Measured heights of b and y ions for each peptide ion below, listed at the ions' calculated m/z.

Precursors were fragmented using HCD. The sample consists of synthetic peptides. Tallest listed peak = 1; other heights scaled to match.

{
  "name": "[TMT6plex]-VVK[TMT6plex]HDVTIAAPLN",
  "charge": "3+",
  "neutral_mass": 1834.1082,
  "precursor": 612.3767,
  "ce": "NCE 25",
  "peaks": [[133.061,0.33,"y1"],[246.145,0.07,"y2"],[329.239,0.01,"b1"],[343.198,0.99,"y3"],[414.235,0.11,"y4"],[461.816,0.01,"b4²⁺"],[485.272,0.01,"y5"],[519.329,0.11,"b5²⁺"],[568.863,0.06,"b6²⁺"],[619.387,0.14,"b7²⁺"],[675.929,0.14,"b8²⁺"],[711.448,0.40,"b9²⁺"],[746.966,1.00,"b10²⁺"],[795.493,0.03,"b11²⁺"],[852.035,0.09,"b12²⁺"]]
}

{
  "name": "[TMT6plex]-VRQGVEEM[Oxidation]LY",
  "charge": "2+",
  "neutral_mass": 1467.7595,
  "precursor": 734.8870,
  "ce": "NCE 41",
  "peaks": [[182.081,0.13,"y1"],[295.165,0.07,"y2"],[329.239,0.08,"b1"],[385.248,0.06,"b5²⁺"],[449.769,0.55,"b6²⁺"],[485.340,0.09,"b2"],[514.290,1.00,"b7²⁺"],[587.808,0.06,"b8²⁺"],[613.398,0.01,"b3"],[670.420,0.05,"b4"],[769.488,0.09,"b5"],[898.531,0.29,"b6"],[1027.573,0.43,"b7"],[1174.609,0.01,"b8"]]
}

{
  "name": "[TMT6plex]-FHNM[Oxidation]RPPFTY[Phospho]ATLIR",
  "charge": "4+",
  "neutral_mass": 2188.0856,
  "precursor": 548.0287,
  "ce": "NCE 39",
  "peaks": [[175.119,0.98,"y1"],[251.671,0.03,"y4²⁺"],[257.652,0.24,"b2²⁺"],[288.203,0.57,"y2"],[311.164,0.06,"b5³⁺"],[314.674,0.19,"b3²⁺"],[343.515,0.40,"b6³⁺"],[375.866,0.07,"b7³⁺"],[377.239,0.50,"b1"],[388.192,0.03,"b4²⁺"],[401.287,0.73,"y3"],[424.888,0.13,"b8³⁺"],[458.571,0.07,"b9³⁺"],[459.228,0.07,"y7²⁺"],[466.242,0.21,"b5²⁺"],[502.335,1.00,"y4"],[514.298,0.33,"b2"],[514.768,0.04,"b6²⁺"],[539.581,0.06,"b10³⁺"],[563.295,0.05,"b7²⁺"],[573.372,0.83,"y5"],[628.340,0.08,"b3"],[629.815,0.09,"y10²⁺"],[636.829,0.31,"b8²⁺"],[687.353,0.24,"b9²⁺"],[707.866,0.05,"y11²⁺"],[808.868,0.06,"b10²⁺"],[816.402,0.31,"y6"],[917.449,0.14,"y7"],[1258.623,0.05,"y10"]]
}

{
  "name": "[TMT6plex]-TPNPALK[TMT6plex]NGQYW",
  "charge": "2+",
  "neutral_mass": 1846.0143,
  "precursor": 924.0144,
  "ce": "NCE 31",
  "peaks": [[331.218,0.85,"b1"],[368.160,0.05,"y2"],[542.314,0.30,"b3"],[590.876,0.16,"b7²⁺"],[647.898,0.15,"b8²⁺"],[653.361,0.17,"y9²⁺"],[676.409,0.08,"b9²⁺"],[710.403,0.11,"b5"],[740.438,0.62,"b10²⁺"],[758.909,0.24,"y11²⁺"],[821.969,0.52,"b11²⁺"],[823.488,0.11,"b6"],[1024.541,0.29,"y6"],[1137.625,0.19,"y7"],[1208.662,0.04,"y8"],[1305.715,0.57,"y9"],[1419.758,0.08,"y10"],[1516.811,1.00,"y11"]]
}

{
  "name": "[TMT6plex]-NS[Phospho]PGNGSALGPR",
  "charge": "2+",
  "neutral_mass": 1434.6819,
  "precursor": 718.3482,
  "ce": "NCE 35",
  "peaks": [[175.119,0.21,"y1"],[272.172,0.05,"y2"],[329.193,0.09,"y3"],[344.213,0.23,"b1"],[442.277,0.03,"y4"],[511.211,0.22,"b2"],[513.314,0.05,"y5"],[600.346,0.02,"y6"],[657.368,0.09,"y7"],[771.411,0.04,"y8"],[779.329,0.02,"b5"],[925.485,1.00,"y10"],[1107.503,0.02,"b9"],[1261.578,0.02,"b11"]]
}

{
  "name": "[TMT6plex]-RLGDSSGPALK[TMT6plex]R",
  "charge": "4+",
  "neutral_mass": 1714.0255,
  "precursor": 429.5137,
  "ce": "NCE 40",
  "peaks": [[175.119,0.60,"y1"],[193.639,0.18,"b1²⁺"],[266.692,0.03,"y2²⁺"],[271.855,0.04,"y5³⁺"],[278.692,0.05,"b3²⁺"],[323.234,0.04,"y3²⁺"],[336.206,0.87,"b4²⁺"],[358.753,0.14,"y4²⁺"],[379.722,0.10,"b5²⁺"],[407.279,0.26,"y5²⁺"],[423.238,0.20,"b6²⁺"],[435.790,0.37,"y6²⁺"],[451.748,1.00,"b7²⁺"],[479.306,0.26,"y7²⁺"],[499.355,0.03,"b2"],[500.275,0.32,"b8²⁺"],[522.822,0.40,"y8²⁺"],[532.377,0.01,"y2"],[535.793,0.30,"b9²⁺"],[556.377,0.04,"b3"],[580.335,0.07,"y9²⁺"],[592.335,0.04,"b10²⁺"],[608.846,0.11,"y10²⁺"],[645.461,0.02,"y3"],[665.388,0.09,"y11²⁺"],[671.404,0.10,"b4"],[758.436,0.02,"b5"],[813.551,0.01,"y5"],[845.468,0.02,"b6"],[902.489,0.18,"b7"],[999.542,0.01,"b8"],[1070.579,0.04,"b9"],[1183.663,0.01,"b10"]]
}

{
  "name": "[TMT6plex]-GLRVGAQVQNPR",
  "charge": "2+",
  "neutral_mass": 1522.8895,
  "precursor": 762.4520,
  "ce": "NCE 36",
  "peaks": [[175.119,0.58,"y1"],[272.172,0.72,"y2"],[386.215,0.08,"y3"],[400.276,0.11,"b2"],[505.819,0.09,"b8²⁺"],[514.273,0.09,"y4"],[556.377,0.27,"b3"],[562.818,0.13,"y10²⁺"],[569.848,0.78,"b9²⁺"],[619.360,0.08,"y11²⁺"],[626.870,1.00,"b10²⁺"],[675.396,0.19,"b11²⁺"],[869.459,0.34,"y8"],[911.562,0.15,"b7"],[968.527,0.50,"y9"],[1010.631,0.11,"b8"],[1252.732,0.69,"b10"],[1349.785,0.51,"b11"]]
}

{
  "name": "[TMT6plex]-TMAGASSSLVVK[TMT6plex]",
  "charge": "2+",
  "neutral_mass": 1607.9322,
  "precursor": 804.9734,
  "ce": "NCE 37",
  "peaks": [[331.218,0.58,"b1"],[376.276,1.00,"y1"],[462.258,0.45,"b2"],[475.344,0.59,"y2"],[533.295,0.31,"b3"],[574.413,0.26,"y3"],[590.317,0.29,"b4"],[661.354,0.24,"b5"],[687.497,0.10,"y4"],[748.386,0.16,"b6"],[774.529,0.08,"y5"],[835.418,0.11,"b7"],[861.561,0.09,"y6"],[922.450,0.24,"b8"],[948.593,0.11,"y7"],[1019.630,0.04,"y8"],[1035.534,0.21,"b9"],[1076.651,0.10,"y9"],[1134.603,0.20,"b10"],[1147.688,0.08,"y10"],[1233.671,0.09,"b11"],[1278.729,0.06,"y11"]]
}